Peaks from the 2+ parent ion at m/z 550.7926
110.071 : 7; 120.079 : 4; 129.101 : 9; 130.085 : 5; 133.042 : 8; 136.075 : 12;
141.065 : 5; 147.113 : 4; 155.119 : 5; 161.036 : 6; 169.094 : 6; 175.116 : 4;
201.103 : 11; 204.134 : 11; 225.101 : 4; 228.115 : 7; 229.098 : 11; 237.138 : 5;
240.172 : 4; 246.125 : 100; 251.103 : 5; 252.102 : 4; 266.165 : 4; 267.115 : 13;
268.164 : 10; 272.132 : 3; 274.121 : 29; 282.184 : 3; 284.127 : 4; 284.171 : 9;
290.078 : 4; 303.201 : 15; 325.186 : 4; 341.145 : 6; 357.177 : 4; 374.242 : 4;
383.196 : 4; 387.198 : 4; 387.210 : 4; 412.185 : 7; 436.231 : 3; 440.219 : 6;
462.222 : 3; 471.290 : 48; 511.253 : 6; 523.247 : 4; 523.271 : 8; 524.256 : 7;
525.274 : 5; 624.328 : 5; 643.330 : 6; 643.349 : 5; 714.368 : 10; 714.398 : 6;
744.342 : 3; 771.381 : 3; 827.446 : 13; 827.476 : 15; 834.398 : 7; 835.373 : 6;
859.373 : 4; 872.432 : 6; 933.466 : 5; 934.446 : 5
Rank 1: C(cam)ILAGDPAVGK
Confidence: near certain, 99%
Alternative assignments: none found
Elemental formula: C47H81N13O15S
Calculated monoisotopic mass: 1099.5696 Da
Mass error: +1.0 ppm
Intensity explained: 54%
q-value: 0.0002
Peak assignments: 129.101 y1-H2O; 130.085 y1-NH3; 133.042 a1; 147.113 y1; 204.134 y2; 246.125 a2; 268.164 PAV internal; 274.121 b2; 284.127 DPA internal; 303.201 y3; 325.186 PAVG internal; 341.145 AGDP internal; 357.177 LAGD internal; 374.242 y4; 383.196 DPAV internal; 387.210 b3; 471.290 y5; 643.349 y7; 714.368 y8; 827.476 y9

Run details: The sample is from Mus musculus. Conditions of this sample: material: testis; genotype: PRSS37-EGFP knock-in heterozygous; extract: anti-GFP immunoprecipitation. The protease here was trypsin. Recorded on TripleTOF 5600.